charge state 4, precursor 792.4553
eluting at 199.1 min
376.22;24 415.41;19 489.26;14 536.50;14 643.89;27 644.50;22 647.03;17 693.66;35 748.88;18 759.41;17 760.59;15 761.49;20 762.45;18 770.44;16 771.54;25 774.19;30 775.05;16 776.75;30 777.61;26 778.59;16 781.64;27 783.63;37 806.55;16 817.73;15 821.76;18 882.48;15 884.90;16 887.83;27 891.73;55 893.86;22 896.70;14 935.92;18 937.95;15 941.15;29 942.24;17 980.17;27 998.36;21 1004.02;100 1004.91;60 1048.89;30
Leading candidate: [+229.1629]-LK[+229.1629]ELESQVSC[+57.0215]LEK[+229.1629]ETSELK[+229.1629], 99%
Modifications: a TMT 6/10/11-plex tag on the N-terminus, a TMT 6/10/11-plex tag on K2, carbamidomethylation on C10, a TMT 6/10/11-plex tag on K13 and a TMT 6/10/11-plex tag on K19; Error: -1.8 ppm; Bond coverage: 9 of 18; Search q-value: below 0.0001; Protein match: Ribosome-binding protein 1 (Rrbp1, F1M853); Residues: 1036-1054; Taxon: Rattus norvegicus; Order taken from the database: L1-E3, L4-E5, S6-Q7, S9-E12, K13-E14, S16-E17
Fragment assignments: 376.22: y1 | 489.26: y2 | 806.55: y5 | 647.03: y7 2+ | 891.73: y11 2+ | 941.15: y12 2+ | 1048.89: y14 2+ | 415.41: b3 2+ | 536.50: b5 2+ | 643.89: b7 2+ | 693.66: b8 2+ | 937.95: b12 2+ | 821.76: b15 3+

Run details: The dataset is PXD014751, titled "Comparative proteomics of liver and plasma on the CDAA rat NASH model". This sample is of Rattus norvegicus origin. Conditions of this sample: strain: Han Wistar (RjHan:WI); time: 12 weeks on diet; diet: CDAA and CSAA animals mixed in one TMT plex. Enzyme used for proteolysis: trypsin. The instrument was Orbitrap Fusion Lumos, and the fragmentation method was CID. Low-resolution MS/MS; allow 0.5 m/z on fragment masses.